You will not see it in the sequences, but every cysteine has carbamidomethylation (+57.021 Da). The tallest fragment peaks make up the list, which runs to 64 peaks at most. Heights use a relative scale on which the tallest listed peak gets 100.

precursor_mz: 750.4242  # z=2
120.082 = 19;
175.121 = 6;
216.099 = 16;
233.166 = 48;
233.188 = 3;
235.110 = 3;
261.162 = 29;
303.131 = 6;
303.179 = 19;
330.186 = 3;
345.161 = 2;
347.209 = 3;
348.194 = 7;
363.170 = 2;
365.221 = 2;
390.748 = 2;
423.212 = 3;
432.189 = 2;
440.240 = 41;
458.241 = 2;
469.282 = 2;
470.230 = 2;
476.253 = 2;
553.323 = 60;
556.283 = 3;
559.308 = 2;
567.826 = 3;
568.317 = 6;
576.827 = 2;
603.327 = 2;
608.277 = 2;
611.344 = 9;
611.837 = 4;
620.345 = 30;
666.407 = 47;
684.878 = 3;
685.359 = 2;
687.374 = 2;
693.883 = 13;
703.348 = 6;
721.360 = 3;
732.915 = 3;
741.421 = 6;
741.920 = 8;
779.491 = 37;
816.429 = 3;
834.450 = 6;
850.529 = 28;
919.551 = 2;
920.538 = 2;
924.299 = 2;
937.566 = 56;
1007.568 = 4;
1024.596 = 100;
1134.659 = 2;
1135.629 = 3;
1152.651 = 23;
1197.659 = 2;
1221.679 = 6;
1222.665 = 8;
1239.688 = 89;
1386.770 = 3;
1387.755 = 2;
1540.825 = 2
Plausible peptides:
#1 IFSQSSALILHQR 0.99
PTMs: none
Chemical formula: C67H110N20O19
Error: +5.5 ppm
Share of listed intensity explained: 96%
Protein: Zinc finger protein 396 (ZNF396, Q96N95)
Location: 259-271
Species: Homo sapiens
Observed mass: 1498.834 Da
Order not shown by the fragments: none
What each peak is:
120.082,immonium F
175.121,y1+
216.099,int. SQ
233.166,a2+
235.110,int. FS
261.162,b2+
303.131,int. SQS
303.179,y2+
330.186,b3-H2O+
348.194,b3+
363.170,int. FSQ
423.212,y3-NH3+
440.240,y3+
458.241,b4-H2O+
469.282,y8++
476.253,b4+
553.323,y4+
567.826,y10-H2O++
568.317,y10-NH3++
576.827,y10++
611.344,y11-H2O++
611.837,y11-NH3++
620.345,y11++
666.407,y5+
684.878,y12-H2O++
685.359,y12-NH3++
693.883,y12++
703.348,b7-H2O+
721.360,b7+
741.421,precursor-H2O++
741.920,precursor-NH3++
779.491,y6+
816.429,b8-H2O+
834.450,b8+
850.529,y7+
919.551,y8-H2O+
920.538,y8-NH3+
937.566,y8+
1007.568,y9-NH3+
1024.596,y9+
1134.659,y10-H2O+
1135.629,y10-NH3+
1152.651,y10+
1197.659,b11+
1221.679,y11-H2O+
1222.665,y11-NH3+
1239.688,y11+
1386.770,y12+

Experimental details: Species of origin: Homo sapiens. Proteolysis was carried out with trypsin. Fragmentation was done with HCD.